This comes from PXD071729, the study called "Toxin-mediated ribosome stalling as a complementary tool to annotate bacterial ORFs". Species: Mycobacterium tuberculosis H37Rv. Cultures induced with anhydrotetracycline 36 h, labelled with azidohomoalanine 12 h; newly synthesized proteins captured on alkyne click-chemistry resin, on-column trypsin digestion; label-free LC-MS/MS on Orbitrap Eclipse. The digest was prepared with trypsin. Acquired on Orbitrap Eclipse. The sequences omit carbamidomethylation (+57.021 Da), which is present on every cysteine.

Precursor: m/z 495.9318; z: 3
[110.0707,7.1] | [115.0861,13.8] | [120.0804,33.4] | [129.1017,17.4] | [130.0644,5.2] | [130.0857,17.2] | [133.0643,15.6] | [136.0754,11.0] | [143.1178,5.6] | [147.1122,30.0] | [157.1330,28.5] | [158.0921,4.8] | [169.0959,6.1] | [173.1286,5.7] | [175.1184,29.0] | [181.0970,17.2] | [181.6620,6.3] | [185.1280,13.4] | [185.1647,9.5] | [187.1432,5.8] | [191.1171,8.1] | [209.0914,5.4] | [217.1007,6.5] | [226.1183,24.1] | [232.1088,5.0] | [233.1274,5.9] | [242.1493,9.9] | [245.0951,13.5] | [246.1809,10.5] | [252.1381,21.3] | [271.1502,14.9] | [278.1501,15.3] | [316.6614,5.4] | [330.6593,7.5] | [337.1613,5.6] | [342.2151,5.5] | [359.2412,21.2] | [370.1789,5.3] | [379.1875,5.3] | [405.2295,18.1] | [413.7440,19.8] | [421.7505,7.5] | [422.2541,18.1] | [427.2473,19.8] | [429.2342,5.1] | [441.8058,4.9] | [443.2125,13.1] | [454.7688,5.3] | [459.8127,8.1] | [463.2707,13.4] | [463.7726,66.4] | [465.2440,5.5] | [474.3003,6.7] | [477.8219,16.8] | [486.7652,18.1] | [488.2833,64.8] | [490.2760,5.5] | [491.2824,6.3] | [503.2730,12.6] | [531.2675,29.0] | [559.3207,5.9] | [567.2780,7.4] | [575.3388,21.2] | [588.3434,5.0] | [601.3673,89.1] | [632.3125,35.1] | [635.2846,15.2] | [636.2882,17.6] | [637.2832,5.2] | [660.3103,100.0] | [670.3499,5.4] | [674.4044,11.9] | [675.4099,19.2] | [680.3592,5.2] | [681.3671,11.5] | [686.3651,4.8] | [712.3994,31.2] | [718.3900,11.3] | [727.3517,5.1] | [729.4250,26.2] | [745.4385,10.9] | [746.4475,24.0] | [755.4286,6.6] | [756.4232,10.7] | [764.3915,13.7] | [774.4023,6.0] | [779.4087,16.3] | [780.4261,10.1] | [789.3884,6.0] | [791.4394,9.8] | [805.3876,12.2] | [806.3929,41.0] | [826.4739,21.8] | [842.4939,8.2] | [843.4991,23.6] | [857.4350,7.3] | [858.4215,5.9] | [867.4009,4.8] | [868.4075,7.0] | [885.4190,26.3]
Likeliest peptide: GGRPYEPQIEALR
P(correct): 0.99
Modified residues: none; Elemental formula: C65H104N20O20; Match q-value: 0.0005; Protein: RNA helicase (rhlE, O05855); Protein positions: 134-146; Peptide ends: one end was not made by the enzyme; Stretches of unproven order: P4-Y5, A11-L12
Explained peaks: 175.1184 y1, 359.2412 y3, 488.2833 y4, 601.3673 y5, 729.4250 y6, 826.4739 y7, 413.7440 y7++, 686.3651 y11++, 271.1502 b3, 531.2675 b5, 660.3103 b6, 330.6593 b6++, 379.1875 b7++, 885.4190 b8, 443.2125 b8++, 158.0921 y1-NH3, 342.2151 y3-NH3, 712.3994 y6-NH3, 405.2295 y7-NH3++, 370.1789 b7-H2O++, 867.4009 b8-H2O, 868.4075 b8-NH3, 503.2730 a5, 632.3125 a6, 136.0754 imm(Y)